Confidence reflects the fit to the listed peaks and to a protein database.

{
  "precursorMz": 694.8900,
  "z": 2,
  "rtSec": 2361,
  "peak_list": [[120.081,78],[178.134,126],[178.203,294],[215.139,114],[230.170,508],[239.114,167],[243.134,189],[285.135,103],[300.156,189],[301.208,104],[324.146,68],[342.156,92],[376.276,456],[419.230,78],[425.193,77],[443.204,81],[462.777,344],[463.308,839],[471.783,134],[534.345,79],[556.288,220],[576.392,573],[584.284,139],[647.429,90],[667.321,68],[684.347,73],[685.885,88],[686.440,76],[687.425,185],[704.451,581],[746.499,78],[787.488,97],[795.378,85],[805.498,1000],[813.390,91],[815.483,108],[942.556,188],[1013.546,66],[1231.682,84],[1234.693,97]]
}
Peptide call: LEGFHTQISK[TMT6plex], 99%
Mods: a TMT 6/10/11-plex tag on K10; Elemental formula: C60[13C]4H102N15[15N]O18; Calculated monoisotopic mass: 1387.7663 Da; Precursor mass error: -0.6 ppm; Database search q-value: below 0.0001; Source protein: Proteasome activator complex subunit 1 (Psme1, P97371); Taxon: Mus musculus; Neutral mass: 1387.765 Da; Order not shown by the fragments: L1-E2
Explained peaks:
| m/z | ion |
|---|---|
| 376.28 | y1 +K[TMT6plex] |
| 463.31 | y2 +S |
| 576.39 | y3 +I |
| 704.45 | y4 +Q |
| 805.50 | y5 +T |
| 942.56 | y6 +H |
| 471.78 | y6²⁺ |
| 243.13 | b2 +LE |
| 300.16 | b3 +G |
| 584.28 | b5 +FH |
| 813.39 | b7 +TQ |
| 686.44 | y4-H2O |
| 687.43 | y4-NH3 |
| 787.49 | y5-H2O |
| 462.78 | y6-H2O²⁺ |
| 667.32 | b6-H2O |
| 795.38 | b7-H2O |
| 215.14 | a2 |
| 556.29 | a5 |
| 685.89 | p-H2O²⁺ |
| 239.11 | internal-HT |
| 285.14 | internal-FH |
| 342.16 | internal-GFH |
| 443.20 | internal-GFHT |
| 120.08 | immonium F |
| 230.17 | intact tag |

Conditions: Derived from Mus musculus. Experimental condition: run type: fraction series; material: liver; genotype: Hlcs floxed; time: 24 h fasted; tmt mix: eGFP-injected control and iCre-injected Hlcs liver knockout; fraction: 15. Proteolysis was carried out with trypsin. Precursors were fragmented using HCD; instrument: Orbitrap Fusion Lumos.